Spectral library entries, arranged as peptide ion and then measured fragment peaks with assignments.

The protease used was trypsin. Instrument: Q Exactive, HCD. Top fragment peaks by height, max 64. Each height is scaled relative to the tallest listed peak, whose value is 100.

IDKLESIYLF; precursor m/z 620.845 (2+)
pic 102.055 intensité 24 [imm. E],
pic 107.050 intensité 9,
pic 120.081 intensité 72 [imm. F],
pic 129.102 intensité 14,
pic 133.086 intensité 17,
pic 135.080 intensité 13,
pic 136.076 intensité 100 [imm. Y],
pic 142.836 intensité 7,
pic 163.099 intensité 7,
pic 163.112 intensité 38,
pic 166.086 intensité 52 [y1],
pic 173.130 intensité 8,
pic 178.054 intensité 14,
pic 189.433 intensité 7,
pic 201.124 intensité 9 [a2],
pic 210.026 intensité 47,
pic 229.118 intensité 7 [b2],
pic 249.160 intensité 25 [internal-IY-CO],
pic 277.155 intensité 18 [internal-IY],
pic 279.170 intensité 26 [y2],
pic 332.096 intensité 10,
pic 364.188 intensité 9 [internal-SIY],
pic 571.345 intensité 8 [a5],
pic 599.339 intensité 11 [b5],
pic 604.350 intensité 31,
pic 686.372 intensité 16 [b6],
pic 781.444 intensité 15 [b7-H2O],
pic 799.455 intensité 30 [b7],
pic 831.427 intensité 8,
pic 849.423 intensité 16,
pic 854.150 intensité 9,
pic 944.499 intensité 19 [b8-H2O],
pic 962.514 intensité 25 [b8],
pic 970.339 intensité 7,
pic 973.513 intensité 9
Probability correct: 0.99

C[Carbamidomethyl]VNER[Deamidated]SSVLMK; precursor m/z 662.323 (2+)
pic 110.072 intensité 7,
pic 113.072 intensité 4,
pic 114.055 intensité 4,
pic 120.081 intensité 9,
pic 123.989 intensité 4,
pic 129.102 intensité 10 [y1-H2O],
pic 130.087 intensité 7 [y1-NH3],
pic 133.043 intensité 21 [a1],
pic 141.102 intensité 9,
pic 147.113 intensité 14 [y1],
pic 154.159 intensité 9,
pic 169.098 intensité 7,
pic 170.118 intensité 3,
pic 178.053 intensité 6,
pic 184.134 intensité 4,
pic 187.090 intensité 5,
pic 192.999 intensité 3,
pic 199.181 intensité 8,
pic 200.140 intensité 5,
pic 210.025 intensité 100,
pic 212.022 intensité 6,
pic 213.160 intensité 55,
pic 215.084 intensité 12,
pic 224.176 intensité 7,
pic 224.212 intensité 51,
pic 224.236 intensité 3,
pic 226.082 intensité 4,
pic 232.112 intensité 96 [a2],
pic 233.164 intensité 7,
pic 239.109 intensité 3,
pic 242.187 intensité 63,
pic 242.223 intensité 72,
pic 243.081 intensité 3,
pic 244.094 intensité 7,
pic 260.107 intensité 16 [b2],
pic 273.955 intensité 4,
pic 278.153 intensité 13 [y2],
pic 284.173 intensité 6,
pic 300.194 intensité 3 [internal-SVL],
pic 374.150 intensité 7 [b3],
pic 387.223 intensité 3 [internal-SSVL],
pic 391.238 intensité 12 [y3],
pic 482.978 intensité 4,
pic 490.305 intensité 4 [y4],
pic 503.194 intensité 5 [b4],
pic 577.339 intensité 6 [y5],
pic 632.307 intensité 3,
pic 640.818 intensité 5,
pic 643.326 intensité 6,
pic 664.370 intensité 23 [y6],
pic 778.453 intensité 4,
pic 804.427 intensité 5 [y7-NH3],
pic 821.454 intensité 5 [y7],
pic 903.484 intensité 11,
pic 907.490 intensité 4,
pic 933.479 intensité 4 [y8-NH3],
pic 950.489 intensité 4 [y8],
pic 1003.509 intensité 4,
pic 1021.537 intensité 15,
pic 1030.487 intensité 3,
pic 1047.517 intensité 18 [y9-NH3],
pic 1064.541 intensité 14 [y9],
pic 1095.501 intensité 3,
pic 1131.563 intensité 3
Probability correct: 0.90

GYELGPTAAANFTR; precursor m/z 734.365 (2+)
pic 109.937 intensité 11,
pic 120.081 intensité 69 [imm. F],
pic 129.102 intensité 15,
pic 136.076 intensité 34 [imm. Y],
pic 163.112 intensité 39,
pic 177.101 intensité 18,
pic 178.054 intensité 26,
pic 193.097 intensité 52 [a2],
pic 210.027 intensité 34,
pic 221.093 intensité 47 [b2],
pic 303.411 intensité 17,
pic 315.573 intensité 14,
pic 331.788 intensité 10,
pic 344.257 intensité 11,
pic 350.136 intensité 32 [b3],
pic 482.851 intensité 11,
pic 537.281 intensité 13 [y4],
pic 546.849 intensité 11,
pic 608.307 intensité 14 [y5],
pic 679.359 intensité 37 [y6],
pic 750.395 intensité 20 [y7],
pic 948.490 intensité 66 [y9],
pic 1005.507 intensité 100 [y10],
pic 1119.547 intensité 13,
pic 1218.657 intensité 12
Probability correct: 0.99

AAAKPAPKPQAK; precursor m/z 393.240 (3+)
pic 101.108 intensité 1 [imm. K],
pic 110.072 intensité 1,
pic 115.087 intensité 37 [a2],
pic 129.102 intensité 100 [y1-H2O],
pic 130.087 intensité 10 [y1-NH3],
pic 141.102 intensité 10 [internal-PA-CO],
pic 143.082 intensité 17 [b2],
pic 147.113 intensité 13 [y1],
pic 155.118 intensité 2,
pic 169.097 intensité 12 [internal-PA],
pic 198.124 intensité 2 [internal-PQ-CO],
pic 200.139 intensité 15 [y2-H2O],
pic 210.025 intensité 4,
pic 218.150 intensité 5 [y2],
pic 222.135 intensité 5 [y4^2+],
pic 226.119 intensité 11 [internal-PQ],
pic 226.155 intensité 18 [internal-KP],
pic 237.232 intensité 8,
pic 253.076 intensité 4,
pic 254.151 intensité 1,
pic 262.139 intensité 5,
pic 271.177 intensité 1 [internal-AAK],
pic 281.071 intensité 5,
pic 297.156 intensité 6 [internal-PQA],
pic 297.193 intensité 4 [internal-AKP],
pic 315.168 intensité 2,
pic 325.189 intensité 2 [b4-NH3],
pic 328.200 intensité 1 [y3-H2O],
pic 329.182 intensité 2 [y3-NH3],
pic 334.708 intensité 12 [y6^2+],
pic 340.238 intensité 1,
pic 346.210 intensité 2 [y3],
pic 368.230 intensité 2 [b8^2+],
pic 369.561 intensité 7 [y11^3+],
pic 376.219 intensité 1,
pic 408.225 intensité 1,
pic 410.114 intensité 3,
pic 418.753 intensité 28 [y8^2+],
pic 425.251 intensité 3 [y4-H2O],
pic 439.266 intensité 5 [b5],
pic 443.262 intensité 43 [y4],
pic 465.284 intensité 1,
pic 474.292 intensité 2 [y9-NH3^2+],
pic 482.802 intensité 6 [y9^2+],
pic 493.151 intensité 2,
pic 505.264 intensité 1,
pic 510.304 intensité 8 [b6],
pic 511.160 intensité 3,
pic 518.320 intensité 5 [y10^2+],
pic 522.320 intensité 2,
pic 528.189 intensité 1,
pic 540.312 intensité 2,
pic 553.838 intensité 5 [y11^2+],
pic 571.360 intensité 4 [y5],
pic 593.379 intensité 5,
pic 650.397 intensité 2,
pic 664.414 intensité 3,
pic 668.409 intensité 28 [y6],
pic 690.394 intensité 4,
pic 708.405 intensité 3,
pic 739.444 intensité 4 [y7],
pic 818.486 intensité 2,
pic 819.479 intensité 1 [y8-NH3],
pic 836.500 intensité 33 [y8]
Probability correct: 0.99

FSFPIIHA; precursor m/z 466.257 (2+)
pic 100.695 intensité 3,
pic 103.055 intensité 3,
pic 107.049 intensité 3,
pic 110.072 intensité 8 [imm. H],
pic 120.081 intensité 100 [imm. F],
pic 162.091 intensité 6,
pic 163.112 intensité 10,
pic 170.118 intensité 4,
pic 178.053 intensité 4,
pic 183.150 intensité 6 [internal-PI-CO],
pic 207.113 intensité 18 [a2],
pic 210.026 intensité 4,
pic 210.110 intensité 7,
pic 211.145 intensité 9 [internal-PI],
pic 217.098 intensité 5 [b2-H2O],
pic 227.114 intensité 28 [y2],
pic 235.107 intensité 10 [b2],
pic 251.151 intensité 5 [internal-IH],
pic 275.672 intensité 8 [y5^2+],
pic 279.120 intensité 23,
pic 294.463 intensité 4,
pic 324.226 intensité 6 [internal-PII],
pic 334.005 intensité 4,
pic 340.198 intensité 14 [y3],
pic 358.212 intensité 4 [internal-FPI],
pic 453.279 intensité 4 [y4],
pic 484.668 intensité 4,
pic 498.773 intensité 4,
pic 535.790 intensité 4,
pic 550.332 intensité 14 [y5],
pic 697.410 intensité 4 [y6],
pic 756.042 intensité 4
Probability correct: 0.99